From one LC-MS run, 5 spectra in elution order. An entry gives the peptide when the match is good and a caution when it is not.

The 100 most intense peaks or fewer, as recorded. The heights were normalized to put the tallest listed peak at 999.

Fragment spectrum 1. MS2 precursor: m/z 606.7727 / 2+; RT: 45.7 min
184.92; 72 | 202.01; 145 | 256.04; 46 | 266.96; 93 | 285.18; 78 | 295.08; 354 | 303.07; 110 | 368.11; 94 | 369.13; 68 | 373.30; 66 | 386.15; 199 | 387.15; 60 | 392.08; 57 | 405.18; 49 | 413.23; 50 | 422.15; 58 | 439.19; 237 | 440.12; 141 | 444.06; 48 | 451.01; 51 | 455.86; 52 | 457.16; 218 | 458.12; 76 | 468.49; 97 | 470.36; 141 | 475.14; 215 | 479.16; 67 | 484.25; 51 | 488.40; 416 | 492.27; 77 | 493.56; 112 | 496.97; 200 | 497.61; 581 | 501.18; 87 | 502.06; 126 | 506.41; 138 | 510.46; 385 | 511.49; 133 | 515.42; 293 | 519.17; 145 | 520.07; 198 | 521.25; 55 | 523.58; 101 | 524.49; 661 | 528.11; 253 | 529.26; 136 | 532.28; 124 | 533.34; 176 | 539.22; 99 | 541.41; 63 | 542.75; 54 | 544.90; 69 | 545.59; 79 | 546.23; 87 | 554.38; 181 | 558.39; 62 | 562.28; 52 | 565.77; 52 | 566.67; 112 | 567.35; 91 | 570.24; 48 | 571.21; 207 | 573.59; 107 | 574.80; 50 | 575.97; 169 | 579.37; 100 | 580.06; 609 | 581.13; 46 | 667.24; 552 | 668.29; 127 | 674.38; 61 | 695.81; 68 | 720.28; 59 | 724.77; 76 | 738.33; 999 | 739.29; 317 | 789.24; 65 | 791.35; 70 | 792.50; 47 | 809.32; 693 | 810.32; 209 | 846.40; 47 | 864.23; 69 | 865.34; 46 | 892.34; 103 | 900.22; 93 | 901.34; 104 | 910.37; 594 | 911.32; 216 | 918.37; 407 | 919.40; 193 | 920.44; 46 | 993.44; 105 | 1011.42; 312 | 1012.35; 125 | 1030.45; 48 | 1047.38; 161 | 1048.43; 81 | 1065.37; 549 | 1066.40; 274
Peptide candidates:
1. SNTTAAKDEFE	very high
Backbone bonds with an ion: 9 of 10
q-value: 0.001
Termini: one end was not made by the enzyme
Order not shown by the fragments: S1-N2
Assignments:
- 184.92: b2-NH3
- 202.01: b2
- 285.18: b3-H2O
- 295.08: y2
- 303.07: b3
- 386.15: b4-H2O
- 405.18: y7++
- 455.86: y8++
- 457.16: b5-H2O
- 475.14: b5
- 506.41: y9++
- 528.11: b6-H2O
- 539.22: y4
- 546.23: b6
- 667.24: y5
- 668.29: y5 M+1
- 674.38: b7
- 720.28: y6-H2O
- 738.33: y6
- 739.29: y6 M+1
- 789.24: b8
- 791.35: y7-H2O
- 809.32: y7
- 810.32: y7 M+1
- 892.34: y8-H2O
- 901.34: b9-NH3
- 910.37: y8
- 911.32: y8 M+1
- 918.37: b9
- 919.40: b9 M+1
- 993.44: y9-H2O
- 1011.42: y9
- 1012.35: y9 M+1
- 1047.38: b10-H2O
- 1065.37: b10
- 1066.40: b10 M+1

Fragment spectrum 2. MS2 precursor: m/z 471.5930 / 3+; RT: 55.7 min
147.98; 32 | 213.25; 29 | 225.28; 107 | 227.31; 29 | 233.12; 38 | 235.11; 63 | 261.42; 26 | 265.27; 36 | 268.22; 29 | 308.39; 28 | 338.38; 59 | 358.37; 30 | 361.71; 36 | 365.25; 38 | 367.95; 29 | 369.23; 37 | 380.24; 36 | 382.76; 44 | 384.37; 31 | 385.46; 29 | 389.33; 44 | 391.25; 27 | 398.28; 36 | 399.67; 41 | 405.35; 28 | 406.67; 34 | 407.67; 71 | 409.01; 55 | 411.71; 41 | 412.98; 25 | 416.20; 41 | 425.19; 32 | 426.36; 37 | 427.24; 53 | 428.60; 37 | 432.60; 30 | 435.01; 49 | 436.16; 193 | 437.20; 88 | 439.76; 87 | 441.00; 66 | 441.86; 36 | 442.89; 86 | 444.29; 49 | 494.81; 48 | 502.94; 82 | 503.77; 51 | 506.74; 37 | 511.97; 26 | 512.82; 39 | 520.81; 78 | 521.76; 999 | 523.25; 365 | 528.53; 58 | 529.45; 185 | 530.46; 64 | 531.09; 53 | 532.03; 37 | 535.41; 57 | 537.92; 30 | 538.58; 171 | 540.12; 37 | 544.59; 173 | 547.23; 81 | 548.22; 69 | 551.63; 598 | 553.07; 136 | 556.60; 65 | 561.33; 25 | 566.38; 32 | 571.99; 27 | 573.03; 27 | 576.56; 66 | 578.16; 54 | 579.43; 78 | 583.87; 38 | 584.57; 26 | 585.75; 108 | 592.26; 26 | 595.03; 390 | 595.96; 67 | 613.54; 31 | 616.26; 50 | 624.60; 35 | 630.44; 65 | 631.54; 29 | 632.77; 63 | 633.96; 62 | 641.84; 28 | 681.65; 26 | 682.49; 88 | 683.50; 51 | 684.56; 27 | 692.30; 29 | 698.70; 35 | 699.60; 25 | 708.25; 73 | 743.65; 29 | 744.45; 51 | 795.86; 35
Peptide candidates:
1. SHLAFINTPRKE	very high
Backbone bonds with an ion: 7 of 11
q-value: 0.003
Termini: one end was not made by the enzyme
Order not shown by the fragments: S1-H2, F5-I6, P9-K11
Assignments:
- 147.98: y1
- 225.28: b2
- 442.89: b8++ or y11+++
- 502.94: y8++
- 529.45: y4
- 530.46: y4 M+1
- 538.58: y9++
- 585.75: y10-H2O++
- 595.03: y10++
- 630.44: y5
- 631.54: y5 M+1
- 744.45: y6

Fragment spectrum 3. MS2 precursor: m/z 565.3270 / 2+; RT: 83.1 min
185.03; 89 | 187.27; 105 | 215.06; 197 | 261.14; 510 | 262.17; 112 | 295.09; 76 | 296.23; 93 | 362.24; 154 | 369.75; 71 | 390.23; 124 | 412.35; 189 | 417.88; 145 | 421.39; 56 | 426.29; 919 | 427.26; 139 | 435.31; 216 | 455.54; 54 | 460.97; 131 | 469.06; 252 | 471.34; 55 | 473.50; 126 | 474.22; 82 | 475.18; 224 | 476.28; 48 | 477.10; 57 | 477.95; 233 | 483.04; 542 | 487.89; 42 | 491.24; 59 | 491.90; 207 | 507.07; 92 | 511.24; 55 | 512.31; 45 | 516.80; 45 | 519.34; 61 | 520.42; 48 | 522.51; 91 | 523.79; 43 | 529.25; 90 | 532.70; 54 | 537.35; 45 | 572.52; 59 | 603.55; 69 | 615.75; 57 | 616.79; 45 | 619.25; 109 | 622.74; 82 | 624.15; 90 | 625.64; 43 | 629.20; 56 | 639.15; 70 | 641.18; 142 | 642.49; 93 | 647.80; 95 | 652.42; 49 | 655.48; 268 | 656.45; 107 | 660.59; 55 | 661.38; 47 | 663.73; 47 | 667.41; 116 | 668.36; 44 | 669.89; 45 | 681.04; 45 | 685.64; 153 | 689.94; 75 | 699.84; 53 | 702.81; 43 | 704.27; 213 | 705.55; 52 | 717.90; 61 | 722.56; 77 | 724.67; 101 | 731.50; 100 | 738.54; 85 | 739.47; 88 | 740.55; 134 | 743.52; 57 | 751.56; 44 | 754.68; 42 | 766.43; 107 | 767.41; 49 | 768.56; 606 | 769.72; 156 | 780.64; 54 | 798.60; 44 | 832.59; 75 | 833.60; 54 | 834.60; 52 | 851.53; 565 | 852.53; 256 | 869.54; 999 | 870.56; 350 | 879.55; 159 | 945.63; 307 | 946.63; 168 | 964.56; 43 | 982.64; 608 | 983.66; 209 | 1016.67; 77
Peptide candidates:
1. IALKNN[+0.9840]ITLE	low
2. IALKN[+0.9840]NITLE	very low
The site of the modification is ambiguous.
Assignments (first sequence):
- 185.03: b2
- 261.14: y2
- 362.24: y3
- 426.29: b4
- 427.26: b4 M+1
- 473.50: y8++
- 475.18: y4
- 476.28: y4 M+1
- 522.51: b5-H2O
- 655.48: b6
- 656.45: b6 M+1
- 704.27: y6
- 751.56: b7-NH3
- 768.56: b7
- 769.72: b7 M+1
- 832.59: y7
- 851.53: b8-H2O
- 869.54: b8
- 870.56: b8 M+1
- 945.63: y8
- 946.63: y8 M+1
- 964.56: b9-H2O
- 982.64: b9
- 983.66: b9 M+1
- 1016.67: y9

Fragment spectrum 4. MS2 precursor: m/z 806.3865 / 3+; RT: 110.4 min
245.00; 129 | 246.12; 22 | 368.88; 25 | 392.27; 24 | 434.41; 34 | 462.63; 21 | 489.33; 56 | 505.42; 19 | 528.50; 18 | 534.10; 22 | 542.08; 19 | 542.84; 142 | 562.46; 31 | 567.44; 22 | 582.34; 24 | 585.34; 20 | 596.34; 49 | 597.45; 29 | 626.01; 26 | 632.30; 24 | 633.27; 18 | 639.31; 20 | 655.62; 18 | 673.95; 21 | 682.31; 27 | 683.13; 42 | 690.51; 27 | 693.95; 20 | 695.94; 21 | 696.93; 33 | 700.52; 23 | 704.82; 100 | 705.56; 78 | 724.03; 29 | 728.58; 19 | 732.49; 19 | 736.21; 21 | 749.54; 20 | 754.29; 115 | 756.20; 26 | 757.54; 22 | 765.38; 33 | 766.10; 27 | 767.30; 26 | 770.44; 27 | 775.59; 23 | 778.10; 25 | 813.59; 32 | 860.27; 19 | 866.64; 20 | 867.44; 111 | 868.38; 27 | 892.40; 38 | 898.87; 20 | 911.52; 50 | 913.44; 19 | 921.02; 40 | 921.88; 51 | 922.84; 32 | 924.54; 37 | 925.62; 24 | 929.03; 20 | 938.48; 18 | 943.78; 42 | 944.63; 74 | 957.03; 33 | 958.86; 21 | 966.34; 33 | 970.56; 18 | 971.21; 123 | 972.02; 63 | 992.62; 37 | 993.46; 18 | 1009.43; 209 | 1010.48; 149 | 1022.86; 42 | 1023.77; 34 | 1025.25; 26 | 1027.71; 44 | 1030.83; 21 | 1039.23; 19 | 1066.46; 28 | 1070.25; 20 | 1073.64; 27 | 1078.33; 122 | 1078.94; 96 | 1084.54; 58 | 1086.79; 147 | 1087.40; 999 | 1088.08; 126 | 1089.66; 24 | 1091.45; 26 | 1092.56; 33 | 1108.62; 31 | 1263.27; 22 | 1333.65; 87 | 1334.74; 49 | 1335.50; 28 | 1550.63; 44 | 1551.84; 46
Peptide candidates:
1. N[+0.9840]GKPVVSAIGC[+57.0215]PNLPYDFNQPE	high
Backbone bonds with an ion: 8 of 21
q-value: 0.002
Order not shown by the fragments: N1-V6, S7-A8, P12-L14, P15-D17, F18-Q20, P21-E22
Assignments:
- 245.00: y2
- 542.84: b11++
- 596.34: b6
- 704.82: b14++
- 754.29: b8
- 867.44: b9
- 868.38: b9 M+1
- 892.40: b17++
- 924.54: b10
- 925.62: b10 M+1
- 1009.43: y8
- 1010.48: y8 M+1
- 1078.94: b20-NH3++
- 1084.54: b11
- 1087.40: b20++
- 1333.65: y11
- 1334.74: y11 M+1
- 1550.63: y13

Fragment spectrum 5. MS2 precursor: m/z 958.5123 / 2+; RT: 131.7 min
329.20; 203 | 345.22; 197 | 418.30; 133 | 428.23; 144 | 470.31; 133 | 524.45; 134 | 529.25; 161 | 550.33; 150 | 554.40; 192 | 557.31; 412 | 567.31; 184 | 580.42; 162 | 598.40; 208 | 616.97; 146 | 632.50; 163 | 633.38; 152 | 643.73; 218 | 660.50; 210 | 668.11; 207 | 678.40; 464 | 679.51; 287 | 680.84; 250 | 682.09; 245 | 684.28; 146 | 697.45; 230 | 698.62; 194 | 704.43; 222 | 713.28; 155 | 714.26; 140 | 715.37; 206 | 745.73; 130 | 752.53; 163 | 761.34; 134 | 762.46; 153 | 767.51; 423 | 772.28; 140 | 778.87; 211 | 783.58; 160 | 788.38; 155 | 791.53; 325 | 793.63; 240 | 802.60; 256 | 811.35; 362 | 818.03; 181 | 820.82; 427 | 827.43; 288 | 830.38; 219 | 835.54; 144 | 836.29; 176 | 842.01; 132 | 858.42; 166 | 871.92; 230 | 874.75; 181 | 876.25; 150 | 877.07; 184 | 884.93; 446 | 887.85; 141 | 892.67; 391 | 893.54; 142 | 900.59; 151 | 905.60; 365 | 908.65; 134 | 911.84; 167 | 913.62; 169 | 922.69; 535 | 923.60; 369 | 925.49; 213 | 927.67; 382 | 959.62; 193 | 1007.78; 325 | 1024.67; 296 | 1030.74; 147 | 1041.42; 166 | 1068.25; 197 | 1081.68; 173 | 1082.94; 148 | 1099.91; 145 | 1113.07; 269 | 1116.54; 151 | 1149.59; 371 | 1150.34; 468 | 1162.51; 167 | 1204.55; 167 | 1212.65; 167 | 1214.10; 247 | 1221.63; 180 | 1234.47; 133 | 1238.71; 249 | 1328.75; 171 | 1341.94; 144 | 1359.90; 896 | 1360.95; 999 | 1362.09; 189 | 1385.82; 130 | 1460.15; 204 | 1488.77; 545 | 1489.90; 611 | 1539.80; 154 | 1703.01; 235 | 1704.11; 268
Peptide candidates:
1. NVDVEPIWATIFAKALE	very high
Backbone bonds with an ion: 9 of 16
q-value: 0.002
Termini: one end was not made by the enzyme
Order not shown by the fragments: N1-V2, P6-I7, W8-A9, A13-E17
Assignments:
- 329.20: b3
- 428.23: b4
- 529.25: a5
- 557.31: b5
- 660.50: y6-H2O
- 678.40: y6
- 767.51: b7
- 791.53: y7
- 892.67: y8
- 893.54: y8 M+1
- 1024.67: b9
- 1149.59: y10
- 1221.63: b11-NH3
- 1238.71: b11
- 1359.90: y12
- 1385.82: b12
- 1488.77: y13
- 1489.90: y13 M+1
- 1703.01: y15
- 1704.11: y15 M+1

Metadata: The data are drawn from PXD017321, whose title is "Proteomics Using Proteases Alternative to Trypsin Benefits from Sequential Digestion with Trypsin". The sample material stems from Schizosaccharomyces pombe OY26. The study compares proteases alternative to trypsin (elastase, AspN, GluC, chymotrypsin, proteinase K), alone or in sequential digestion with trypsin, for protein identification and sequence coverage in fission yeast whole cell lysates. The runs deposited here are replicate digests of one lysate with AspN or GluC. Sample details: strain: oy26; material: whole cell lysate; extract: in-gel digest with GluC. Peptides were produced with Glu-C as the protease. Which instrument and fragmentation? LTQ Orbitrap Elite and CID. MS2 resolution: low (0.5 m/z tolerance).